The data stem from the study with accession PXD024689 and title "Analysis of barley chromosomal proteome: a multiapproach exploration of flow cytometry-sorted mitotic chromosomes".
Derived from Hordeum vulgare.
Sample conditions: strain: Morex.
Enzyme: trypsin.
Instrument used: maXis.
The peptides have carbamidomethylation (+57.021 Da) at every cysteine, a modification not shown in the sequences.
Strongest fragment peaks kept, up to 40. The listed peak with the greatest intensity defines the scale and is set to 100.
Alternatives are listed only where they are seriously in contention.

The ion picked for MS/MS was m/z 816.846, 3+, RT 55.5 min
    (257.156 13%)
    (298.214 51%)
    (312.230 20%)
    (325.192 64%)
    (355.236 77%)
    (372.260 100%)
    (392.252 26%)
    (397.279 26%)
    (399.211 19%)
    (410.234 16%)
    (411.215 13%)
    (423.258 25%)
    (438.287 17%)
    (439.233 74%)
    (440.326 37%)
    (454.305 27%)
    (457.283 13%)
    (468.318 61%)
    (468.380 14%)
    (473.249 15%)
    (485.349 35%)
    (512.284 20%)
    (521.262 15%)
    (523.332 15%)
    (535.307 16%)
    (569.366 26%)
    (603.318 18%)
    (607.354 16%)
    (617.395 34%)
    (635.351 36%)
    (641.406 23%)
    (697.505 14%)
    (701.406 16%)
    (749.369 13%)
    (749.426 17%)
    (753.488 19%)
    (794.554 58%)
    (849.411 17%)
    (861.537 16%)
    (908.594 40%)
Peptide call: LLAGITIAHGGVIPNINPVLLPKK
Conf.: strong
Modifications: none
Formula: C115H198N30O28
Bond coverage: 10 of 23
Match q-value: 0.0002
Annotation:
m/z 298.214: b(3)
m/z 355.236: b(4)
m/z 372.260: y(3)
m/z 439.233: int(PNIN)
m/z 440.326: a(5)
m/z 468.318: b(5)
m/z 485.349: y(4)
m/z 569.366: b(6)
m/z 635.351: int(PNINPV)
m/z 697.505: y(6)
m/z 753.488: b(8)
m/z 794.554: y(7)
m/z 908.594: y(8)